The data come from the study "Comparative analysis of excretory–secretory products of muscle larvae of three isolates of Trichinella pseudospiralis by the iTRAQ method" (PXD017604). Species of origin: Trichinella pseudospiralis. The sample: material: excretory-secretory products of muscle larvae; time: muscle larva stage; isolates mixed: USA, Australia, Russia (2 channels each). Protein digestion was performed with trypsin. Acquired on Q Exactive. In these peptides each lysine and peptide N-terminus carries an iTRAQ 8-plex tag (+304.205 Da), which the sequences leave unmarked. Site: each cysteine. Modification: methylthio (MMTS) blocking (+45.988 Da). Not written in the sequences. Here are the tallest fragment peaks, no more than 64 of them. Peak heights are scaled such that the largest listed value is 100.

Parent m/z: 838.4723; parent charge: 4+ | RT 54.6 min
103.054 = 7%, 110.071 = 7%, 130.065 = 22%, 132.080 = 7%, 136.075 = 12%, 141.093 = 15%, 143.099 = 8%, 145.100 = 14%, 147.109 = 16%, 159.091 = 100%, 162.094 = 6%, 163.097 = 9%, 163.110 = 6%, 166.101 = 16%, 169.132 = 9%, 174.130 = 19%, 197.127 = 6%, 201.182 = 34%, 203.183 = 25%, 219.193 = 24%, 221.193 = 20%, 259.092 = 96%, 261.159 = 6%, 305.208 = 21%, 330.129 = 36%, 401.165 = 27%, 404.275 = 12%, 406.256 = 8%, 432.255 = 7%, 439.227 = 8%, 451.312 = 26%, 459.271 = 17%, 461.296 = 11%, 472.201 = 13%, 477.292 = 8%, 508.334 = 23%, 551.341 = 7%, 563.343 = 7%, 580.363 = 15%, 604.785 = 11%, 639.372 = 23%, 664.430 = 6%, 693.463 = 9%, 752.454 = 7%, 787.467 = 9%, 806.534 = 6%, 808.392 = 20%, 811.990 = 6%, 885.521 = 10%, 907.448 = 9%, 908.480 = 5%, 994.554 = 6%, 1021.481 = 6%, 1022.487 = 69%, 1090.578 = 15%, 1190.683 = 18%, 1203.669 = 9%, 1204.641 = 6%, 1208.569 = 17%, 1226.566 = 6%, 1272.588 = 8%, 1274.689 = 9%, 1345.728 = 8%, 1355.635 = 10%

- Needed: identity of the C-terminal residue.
  Lysine, written K.

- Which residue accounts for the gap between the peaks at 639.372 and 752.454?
  The step is 113.082; leucine or isoleucine (L/I) has residue mass 113.084 and matches it.

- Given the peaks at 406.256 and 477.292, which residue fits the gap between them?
  The spacing comes out at 71.036. That corresponds to alanine (A), residue mass 71.037.

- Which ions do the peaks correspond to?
  y1+ +K	451.312
y2+ +G	508.334
y3+ +M	639.372
y4+ +L	752.454
y6+ +NQ	994.554
y8+ +PV	1190.683
y9++ +K	811.990
y10++ +F	885.521
b1+ +T	406.256
b2+ +A	477.292
b5+ +TDD	808.392
b6+ +V	907.448
b7+ +D	1022.487
b8+ +W	1208.569
b9+ +F	1355.635
internal DDV	330.129
internal PVNQ	439.227
internal LLFK	806.534
immonium W	159.091
intact tag	305.208

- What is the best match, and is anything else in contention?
  TATDDVDWFLLFKPVNQLMGK (firm)

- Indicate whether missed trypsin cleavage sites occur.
  None.

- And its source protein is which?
  38 kDa excretory/secretory protein (Q8MTB3), residues 29 to 49 (shared; other genes: 1).

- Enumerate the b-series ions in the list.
  b1, b2, b5, b6, b7, b8 and b9.

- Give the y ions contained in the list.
  y1, y2, y3, y4, y6, y8, y9 and y10.